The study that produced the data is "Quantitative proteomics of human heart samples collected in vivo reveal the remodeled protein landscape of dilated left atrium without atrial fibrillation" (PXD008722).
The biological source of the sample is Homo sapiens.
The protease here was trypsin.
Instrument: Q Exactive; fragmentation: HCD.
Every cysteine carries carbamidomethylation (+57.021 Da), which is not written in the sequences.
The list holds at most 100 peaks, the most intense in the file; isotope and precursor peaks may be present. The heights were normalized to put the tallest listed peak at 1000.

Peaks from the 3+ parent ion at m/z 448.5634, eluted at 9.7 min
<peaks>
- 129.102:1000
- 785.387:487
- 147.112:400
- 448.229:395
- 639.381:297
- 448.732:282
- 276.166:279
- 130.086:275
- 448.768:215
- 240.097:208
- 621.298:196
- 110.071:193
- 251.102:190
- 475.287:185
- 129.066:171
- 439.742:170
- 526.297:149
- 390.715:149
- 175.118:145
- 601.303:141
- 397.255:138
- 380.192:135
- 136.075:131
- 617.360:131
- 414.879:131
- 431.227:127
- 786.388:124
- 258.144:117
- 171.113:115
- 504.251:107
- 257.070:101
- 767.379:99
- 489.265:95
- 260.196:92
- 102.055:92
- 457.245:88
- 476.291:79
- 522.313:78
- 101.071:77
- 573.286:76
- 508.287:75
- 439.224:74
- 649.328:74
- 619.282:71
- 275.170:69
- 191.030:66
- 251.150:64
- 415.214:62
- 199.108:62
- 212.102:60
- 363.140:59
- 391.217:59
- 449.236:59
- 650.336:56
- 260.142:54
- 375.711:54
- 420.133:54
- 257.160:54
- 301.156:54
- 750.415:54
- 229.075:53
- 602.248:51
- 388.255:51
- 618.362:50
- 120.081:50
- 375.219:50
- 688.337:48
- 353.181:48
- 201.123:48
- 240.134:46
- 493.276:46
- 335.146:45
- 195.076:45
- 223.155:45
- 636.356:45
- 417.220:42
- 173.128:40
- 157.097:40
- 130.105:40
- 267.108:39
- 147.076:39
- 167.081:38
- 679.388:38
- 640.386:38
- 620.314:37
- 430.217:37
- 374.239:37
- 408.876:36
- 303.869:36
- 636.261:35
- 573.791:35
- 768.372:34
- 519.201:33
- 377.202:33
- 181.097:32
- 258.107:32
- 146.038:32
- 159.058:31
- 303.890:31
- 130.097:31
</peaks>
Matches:
1) TPTMKPSPSQNR (confidence 0.99)
Mods: none; Precursor mass error: +1.5 ppm; Bond coverage: 9 of 11; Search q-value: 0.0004; Species: Homo sapiens; Neutral mass: 1342.668 Da; Residues whose order the peaks leave open: T3-M4, Q10-N11
Peak assignments: Q immonium 101.07, a2 171.11, y1 175.12, b2-H2O 181.10, b2 199.11, y5 2+ 301.16, y11 3+ 414.88, y11 3+ 13C 415.21, y3 417.22, y8 2+ 457.25, y4 504.25, y10 2+ 573.29, y10 2+ 13C 573.79, y5 601.30, y6 688.34, y7-H2O 767.38, y7 785.39, y7 13C 786.39